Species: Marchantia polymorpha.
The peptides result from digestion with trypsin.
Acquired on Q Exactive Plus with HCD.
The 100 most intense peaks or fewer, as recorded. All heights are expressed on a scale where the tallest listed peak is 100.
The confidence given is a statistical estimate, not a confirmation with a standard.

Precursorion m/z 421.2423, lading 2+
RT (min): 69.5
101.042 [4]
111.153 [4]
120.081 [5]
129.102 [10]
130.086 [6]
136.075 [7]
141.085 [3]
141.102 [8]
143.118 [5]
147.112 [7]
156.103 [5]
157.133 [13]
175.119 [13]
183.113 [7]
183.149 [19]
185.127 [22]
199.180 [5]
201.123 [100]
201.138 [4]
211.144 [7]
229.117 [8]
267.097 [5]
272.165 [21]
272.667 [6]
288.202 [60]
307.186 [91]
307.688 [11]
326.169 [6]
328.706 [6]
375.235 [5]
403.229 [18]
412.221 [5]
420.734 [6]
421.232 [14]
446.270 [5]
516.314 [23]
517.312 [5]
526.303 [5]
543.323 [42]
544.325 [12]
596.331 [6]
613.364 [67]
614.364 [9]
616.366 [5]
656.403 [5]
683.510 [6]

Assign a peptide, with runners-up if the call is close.
DIPLDLR - good

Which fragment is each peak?
y1 = 175.119, int. IP-CO = 183.149, a2 = 201.123, int. IP = 211.144, b2 = 229.117, y2 = 288.202, y5 2+ = 307.186, y5 2+ isotope = 307.688, b3 = 326.169, y3 = 403.229, y4 = 516.314, y5 = 613.364, y5 isotope = 614.364
Probable second peptide in the scan: LALPALSR (2+, m/z 420.77): b2 = 185.127, y3 = 375.235, y4 = 446.270, y5 = 543.323, y6 = 656.403